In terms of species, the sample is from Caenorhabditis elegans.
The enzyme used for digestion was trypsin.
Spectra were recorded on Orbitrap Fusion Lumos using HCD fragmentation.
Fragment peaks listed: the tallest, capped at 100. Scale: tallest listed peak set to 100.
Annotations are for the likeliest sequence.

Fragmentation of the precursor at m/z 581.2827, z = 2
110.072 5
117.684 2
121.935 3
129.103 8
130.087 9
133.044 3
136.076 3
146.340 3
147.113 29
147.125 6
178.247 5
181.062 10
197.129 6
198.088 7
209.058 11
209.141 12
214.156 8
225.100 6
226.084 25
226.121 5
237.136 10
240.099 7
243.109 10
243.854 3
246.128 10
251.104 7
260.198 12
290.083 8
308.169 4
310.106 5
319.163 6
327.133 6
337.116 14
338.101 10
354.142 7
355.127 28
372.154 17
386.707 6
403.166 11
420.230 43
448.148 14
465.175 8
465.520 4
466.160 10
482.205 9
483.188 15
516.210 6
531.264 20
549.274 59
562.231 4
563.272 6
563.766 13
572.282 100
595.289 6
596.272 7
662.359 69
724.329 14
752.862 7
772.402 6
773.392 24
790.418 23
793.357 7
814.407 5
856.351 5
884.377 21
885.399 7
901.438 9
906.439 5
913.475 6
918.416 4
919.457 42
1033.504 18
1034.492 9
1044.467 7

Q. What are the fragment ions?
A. 147.11 y1 +K, 260.20 y2 +I, 420.23 y3 +C(cam), 549.27 y4 +E, 662.36 y5 +L, 790.42 y6 +Q, 919.46 y7 +E, 1033.50 y8 +N, 243.11 b2 +QN, 372.15 b3 +E, 129.10 y1-H2O, 130.09 y1-NH3, 531.26 y4-H2O, 772.40 y6-H2O, 773.39 y6-NH3, 386.71 y6-H2O²⁺, 225.10 b2-H2O, 226.08 b2-NH3, 354.14 b3-H2O, 355.13 b3-NH3, 482.21 b4-H2O, 483.19 b4-NH3, 595.29 b5-H2O, 596.27 b5-NH3, 724.33 b6-H2O, 572.28 p-H2O²⁺, 290.08 EC(cam) internal, 403.17 LEC(cam) internal, 133.04 imm C(cam)

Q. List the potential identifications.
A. {"QNEQLEC(cam)IK": "99%"}